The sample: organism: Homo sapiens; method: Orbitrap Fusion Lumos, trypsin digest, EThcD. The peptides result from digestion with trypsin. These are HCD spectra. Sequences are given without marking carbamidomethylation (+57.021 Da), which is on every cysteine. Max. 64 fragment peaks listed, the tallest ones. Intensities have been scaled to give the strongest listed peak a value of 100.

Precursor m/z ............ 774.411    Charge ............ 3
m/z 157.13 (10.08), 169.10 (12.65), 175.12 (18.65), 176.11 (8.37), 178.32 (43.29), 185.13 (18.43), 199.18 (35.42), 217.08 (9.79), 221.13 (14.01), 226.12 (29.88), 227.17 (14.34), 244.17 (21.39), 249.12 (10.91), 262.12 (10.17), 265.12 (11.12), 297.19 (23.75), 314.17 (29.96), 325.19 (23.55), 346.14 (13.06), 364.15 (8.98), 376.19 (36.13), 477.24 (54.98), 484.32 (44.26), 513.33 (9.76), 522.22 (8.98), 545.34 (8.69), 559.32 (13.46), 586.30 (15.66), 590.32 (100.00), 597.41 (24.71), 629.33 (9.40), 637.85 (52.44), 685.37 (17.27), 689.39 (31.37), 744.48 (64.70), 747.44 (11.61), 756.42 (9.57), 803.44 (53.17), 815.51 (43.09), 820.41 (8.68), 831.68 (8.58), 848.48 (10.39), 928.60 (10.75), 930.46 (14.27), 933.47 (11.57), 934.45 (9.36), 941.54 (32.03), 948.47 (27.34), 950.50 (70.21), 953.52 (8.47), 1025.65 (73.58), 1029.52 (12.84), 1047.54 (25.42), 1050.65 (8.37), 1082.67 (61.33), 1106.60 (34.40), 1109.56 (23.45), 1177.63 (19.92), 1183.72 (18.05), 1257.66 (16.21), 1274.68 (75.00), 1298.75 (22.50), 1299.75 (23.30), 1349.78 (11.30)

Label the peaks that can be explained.
y13 1274.68
y9 950.50
y5 477.24
y8 803.44
y13++ 637.85
y4 376.19
y11 1106.60
y7 689.39
b3 314.17
int. PAG 226.12
b9 948.47
b10 1047.54
int. AGVP 325.19
y12 1177.63
y1 175.12
b2 185.13
y13-NH3 1257.66
int. PAGVFN 586.30
b9-H2O 930.46
b10-H2O 1029.52
int. PA 169.10
y9-NH3 933.47
int. YT 265.12
int. FN 262.12
a2 157.13
y13-NH3++ 629.33
b7 820.41

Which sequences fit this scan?
LAEIYTEAGVPAGVFNVLTGSGR (prob. 99%)
Likely interfering peptide: FTDTGPLAFLPLVR, 2+, precursor 773.94. Ions: b2 249.12, b3 364.15, y4 484.32, b5 522.22, y5 597.41, y6 744.48, y7 815.51, y8 928.60, y9 1025.65, y10 1082.67, y11 1183.72, y12 1298.75